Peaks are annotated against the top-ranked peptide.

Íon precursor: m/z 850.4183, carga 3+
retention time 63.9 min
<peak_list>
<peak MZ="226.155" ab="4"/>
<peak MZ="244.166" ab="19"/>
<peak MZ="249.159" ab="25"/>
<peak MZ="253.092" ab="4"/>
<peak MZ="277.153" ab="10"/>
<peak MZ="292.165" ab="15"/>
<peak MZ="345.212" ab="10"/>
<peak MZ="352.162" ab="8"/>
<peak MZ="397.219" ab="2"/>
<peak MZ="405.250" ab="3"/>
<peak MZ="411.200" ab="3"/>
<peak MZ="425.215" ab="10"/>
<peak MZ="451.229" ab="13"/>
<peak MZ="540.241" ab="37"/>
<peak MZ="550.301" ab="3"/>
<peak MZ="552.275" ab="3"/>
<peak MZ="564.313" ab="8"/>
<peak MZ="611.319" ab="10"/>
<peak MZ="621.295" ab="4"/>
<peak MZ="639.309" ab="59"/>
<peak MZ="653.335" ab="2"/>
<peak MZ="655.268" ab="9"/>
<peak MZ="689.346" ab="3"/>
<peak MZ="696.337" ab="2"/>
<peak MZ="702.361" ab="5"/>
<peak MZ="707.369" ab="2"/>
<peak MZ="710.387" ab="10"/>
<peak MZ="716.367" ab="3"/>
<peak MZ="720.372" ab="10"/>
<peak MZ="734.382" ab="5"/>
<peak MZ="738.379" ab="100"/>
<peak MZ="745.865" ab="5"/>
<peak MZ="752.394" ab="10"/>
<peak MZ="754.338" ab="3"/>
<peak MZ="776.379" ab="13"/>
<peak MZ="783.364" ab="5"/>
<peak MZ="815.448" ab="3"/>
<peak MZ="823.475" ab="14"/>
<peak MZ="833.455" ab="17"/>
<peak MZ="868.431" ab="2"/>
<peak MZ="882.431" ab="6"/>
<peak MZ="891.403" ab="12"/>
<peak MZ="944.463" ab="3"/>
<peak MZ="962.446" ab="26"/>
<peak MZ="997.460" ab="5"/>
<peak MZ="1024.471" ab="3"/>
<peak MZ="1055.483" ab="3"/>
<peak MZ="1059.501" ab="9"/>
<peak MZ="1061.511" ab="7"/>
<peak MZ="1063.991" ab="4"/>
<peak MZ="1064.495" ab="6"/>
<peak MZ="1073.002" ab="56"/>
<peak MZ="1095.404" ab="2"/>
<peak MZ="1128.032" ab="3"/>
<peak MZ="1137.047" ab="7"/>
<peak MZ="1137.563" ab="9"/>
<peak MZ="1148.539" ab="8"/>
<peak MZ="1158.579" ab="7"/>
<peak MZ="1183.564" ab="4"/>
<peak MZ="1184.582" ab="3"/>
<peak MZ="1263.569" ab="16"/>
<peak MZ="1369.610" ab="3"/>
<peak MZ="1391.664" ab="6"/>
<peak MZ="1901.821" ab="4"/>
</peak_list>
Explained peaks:
244.166 → y2 +PK
345.212 → y3 +T
689.346 → y6 +SQE
776.379 → y7 +S
891.403 → y8 +D
962.446 → y9 +A
1061.511 → y10 +V
1148.539 → y11 +S
1263.569 → y12 +D
1391.664 → y13 +K
696.337 → y13^2
745.865 → y14^2 +V
1024.471 → y19^2
1073.002 → y20^2 +P
1137.047 → y21^2 +K
277.153 → b2 +LY
405.250 → b3 +K
815.448 → b7
1059.501 → b9 +ED
1158.579 → b10 +V
226.155 → y2-H2O
1063.991 → y20-H2O^2
1064.495 → y20-NH3^2
1128.032 → y21-H2O^2
249.159 → a2
411.200 → internal PANQ
540.241 → internal PANQE
655.268 → internal PANQED
Best match: LYKPANQEDVKDSVADSSQETPK
Estimated probability: 0.99
Modifications: none
Formula: C108H173N29O42
Calculated mass: 2548.2293 Da
Error: +1.5 ppm
Explained intensity: 46%
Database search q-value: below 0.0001

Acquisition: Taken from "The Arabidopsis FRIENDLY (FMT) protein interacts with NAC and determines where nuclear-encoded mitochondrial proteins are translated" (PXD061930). Source species: Arabidopsis thaliana. Seedlings grown 8 days in liquid medium, labelled 6 h with 100 µM biotin (optionally 1 h cycloheximide pre-treatment); streptavidin purification of biotinylated proteins, on-bead trypsin digestion; EASY-nLC 1000 with Q Exactive Plus. Conditions of this sample: material: seedlings; time: 8 days growth, 6 h biotin labelling; medium: liquid medium; extract: streptavidin-purified biotinylated proteins, on-bead trypsin digest. The digest was prepared with trypsin. The measurements were made on Q Exactive Plus.